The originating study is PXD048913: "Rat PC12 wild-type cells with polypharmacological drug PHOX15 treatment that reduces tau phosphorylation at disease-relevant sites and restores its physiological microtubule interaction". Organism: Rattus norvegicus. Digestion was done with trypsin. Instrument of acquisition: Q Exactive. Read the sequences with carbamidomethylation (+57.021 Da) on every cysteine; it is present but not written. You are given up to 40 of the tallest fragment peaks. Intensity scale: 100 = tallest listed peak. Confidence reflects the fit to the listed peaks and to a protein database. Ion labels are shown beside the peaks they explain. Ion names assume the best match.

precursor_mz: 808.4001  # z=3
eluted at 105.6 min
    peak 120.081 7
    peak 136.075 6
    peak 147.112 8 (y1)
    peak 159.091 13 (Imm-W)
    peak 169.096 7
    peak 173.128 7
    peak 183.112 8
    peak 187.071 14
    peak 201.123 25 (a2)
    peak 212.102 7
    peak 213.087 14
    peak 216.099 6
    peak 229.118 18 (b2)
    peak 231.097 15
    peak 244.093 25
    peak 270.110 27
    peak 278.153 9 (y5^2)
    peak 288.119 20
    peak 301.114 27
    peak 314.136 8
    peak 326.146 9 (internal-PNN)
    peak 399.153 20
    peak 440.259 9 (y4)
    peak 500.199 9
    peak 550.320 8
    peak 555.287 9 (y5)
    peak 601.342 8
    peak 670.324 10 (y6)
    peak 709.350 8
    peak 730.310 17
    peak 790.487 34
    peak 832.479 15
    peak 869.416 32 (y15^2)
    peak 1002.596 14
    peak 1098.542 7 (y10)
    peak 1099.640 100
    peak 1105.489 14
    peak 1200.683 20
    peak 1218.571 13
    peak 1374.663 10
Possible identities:
1. EVLGSSLPNNWQDISLDDGHVK (90%)
Modifications: none; Elemental formula: C105H163N29O37; Precursor mass error: +0.8 ppm; Intensity explained: 23%; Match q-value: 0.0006
Probably mixed in: NEGVIEFVSYSDMK (2+), giving 244.093 [b2], 301.114 [b3], 730.310 [y6], 1105.489 [y9], 1218.571 [y10], 1374.663 [y12]